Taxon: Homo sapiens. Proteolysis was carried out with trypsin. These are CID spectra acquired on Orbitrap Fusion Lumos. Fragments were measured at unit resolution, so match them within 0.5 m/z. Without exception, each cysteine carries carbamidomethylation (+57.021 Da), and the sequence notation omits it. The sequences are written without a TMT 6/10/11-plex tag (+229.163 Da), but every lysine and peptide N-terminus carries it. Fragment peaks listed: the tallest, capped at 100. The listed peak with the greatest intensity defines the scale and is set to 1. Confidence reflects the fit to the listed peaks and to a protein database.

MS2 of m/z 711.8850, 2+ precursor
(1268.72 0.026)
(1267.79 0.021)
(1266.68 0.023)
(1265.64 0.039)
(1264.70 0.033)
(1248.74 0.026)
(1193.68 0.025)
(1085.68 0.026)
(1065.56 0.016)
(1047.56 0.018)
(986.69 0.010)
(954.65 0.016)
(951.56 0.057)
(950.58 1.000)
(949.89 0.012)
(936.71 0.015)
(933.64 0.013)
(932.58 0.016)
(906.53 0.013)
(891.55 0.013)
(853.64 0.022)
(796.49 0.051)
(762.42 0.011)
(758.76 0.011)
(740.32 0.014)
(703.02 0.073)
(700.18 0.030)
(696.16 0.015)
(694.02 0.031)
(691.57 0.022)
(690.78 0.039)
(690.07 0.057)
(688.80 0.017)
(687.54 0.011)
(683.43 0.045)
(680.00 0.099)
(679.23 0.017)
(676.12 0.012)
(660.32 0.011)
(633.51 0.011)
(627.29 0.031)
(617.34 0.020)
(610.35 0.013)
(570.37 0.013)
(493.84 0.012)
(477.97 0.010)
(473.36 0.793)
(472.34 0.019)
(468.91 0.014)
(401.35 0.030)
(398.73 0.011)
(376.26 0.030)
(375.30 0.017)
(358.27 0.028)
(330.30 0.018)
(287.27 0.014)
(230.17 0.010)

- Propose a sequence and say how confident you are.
  GADPLIGTMYR (very strong)

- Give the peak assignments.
  358.27  b2
473.36  b3
627.29  y5
683.43  b5
703.02  prec-H2O^2
796.49  b6
950.58  y8
951.56  y8 M+1
954.65  b8
1085.68  b9
1248.74  b10

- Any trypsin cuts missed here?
  It has none.

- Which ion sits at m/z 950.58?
  m/z 950.58, ion y8, the last 8 residues (PLIGTMYR), charge 1+.

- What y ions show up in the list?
  y5 and y8.